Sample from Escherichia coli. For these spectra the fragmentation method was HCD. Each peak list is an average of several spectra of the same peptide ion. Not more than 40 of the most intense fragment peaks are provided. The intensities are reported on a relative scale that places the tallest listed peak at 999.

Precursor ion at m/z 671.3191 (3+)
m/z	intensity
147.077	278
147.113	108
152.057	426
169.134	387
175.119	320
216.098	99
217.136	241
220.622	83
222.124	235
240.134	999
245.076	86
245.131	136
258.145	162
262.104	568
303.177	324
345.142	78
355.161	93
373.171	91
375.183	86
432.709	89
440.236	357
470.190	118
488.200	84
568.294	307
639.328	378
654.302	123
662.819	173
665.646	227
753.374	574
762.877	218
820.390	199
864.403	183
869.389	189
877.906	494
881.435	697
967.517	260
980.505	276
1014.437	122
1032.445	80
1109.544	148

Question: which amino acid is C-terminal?
Arginine (R).

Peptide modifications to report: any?
Yes, this peptide has deamidation on N3 and deamidation on N4.

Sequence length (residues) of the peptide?
Length: 17 residues.

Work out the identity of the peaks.
y1 at 175.12, internal SQ at 216.10, y3^2 at 220.62, b2-H2O at 240.13, b2 at 258.15, y2 at 303.18, internal SQE at 345.14, b3-H2O at 355.16, b3 at 373.17, y7-NH3^2 at 432.71, y3 at 440.24, b4-H2O at 470.19, b4 at 488.20, y4 at 568.29, y5 at 639.33, y11-NH3^2 at 654.30, y11^2 at 662.82, precursor-NH3^3 at 665.65, y6 at 753.37, y13^2 at 762.88, y14^2 at 820.39, y7-NH3 at 864.40, y15-NH3^2 at 869.39, y15^2 at 877.91, y7 at 881.44, y8 at 980.51, b9-H2O at 1014.44, b9 at 1032.45, y9 at 1109.54

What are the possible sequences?
EKN(deam)N(deam)SLSQEVQNAQHQR 0.99

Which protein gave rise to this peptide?
Cell division protein ZapB (zapB, P0AF36), residues 34 to 50.